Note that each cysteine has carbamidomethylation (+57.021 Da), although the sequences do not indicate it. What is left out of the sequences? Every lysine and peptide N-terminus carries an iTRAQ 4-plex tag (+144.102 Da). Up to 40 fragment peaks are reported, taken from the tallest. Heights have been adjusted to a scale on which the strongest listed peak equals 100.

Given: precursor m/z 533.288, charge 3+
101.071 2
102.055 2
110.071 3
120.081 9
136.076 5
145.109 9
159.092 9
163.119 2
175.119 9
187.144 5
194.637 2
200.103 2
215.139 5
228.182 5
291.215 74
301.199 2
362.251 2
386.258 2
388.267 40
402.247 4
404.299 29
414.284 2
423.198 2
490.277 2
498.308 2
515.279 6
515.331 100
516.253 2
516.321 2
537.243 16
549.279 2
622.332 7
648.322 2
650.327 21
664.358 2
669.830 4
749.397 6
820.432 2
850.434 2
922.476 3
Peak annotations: 291.22 is y1, 388.27 is y2, 194.64 is y2 2+, 423.20 is b2, 537.24 is b3, 650.33 is b4, 749.40 is b5, 820.43 is b6, 622.33 is a4, 200.10 is int AQ, 101.07 is Q immonium, 120.08 is F immonium, 136.08 is Y immonium, 145.11 is tag ion
Top candidate: YDNLVAQFDPK
Confidence: high
Modified residues: only the fixed ones
Formula: C68[13C]6H112N16[15N]2O21
Monoisotopic mass: 1596.8391 Da
Bond coverage: 7 of 10
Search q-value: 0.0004
Protein match: Histidine--tRNA ligase, mitochondrial (Hars2, Q99KK9)
Protein positions: 363-373
Protein's organism: Mus musculus
Neutral mass: 1596.842 Da

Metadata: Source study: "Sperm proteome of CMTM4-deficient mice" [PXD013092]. Biological source: Mus musculus. Sample conditions: material: sperm; itraq mix: Cmtm4 knockout and wild type. Proteolysis was carried out with trypsin. The measurements were made on Q Exactive.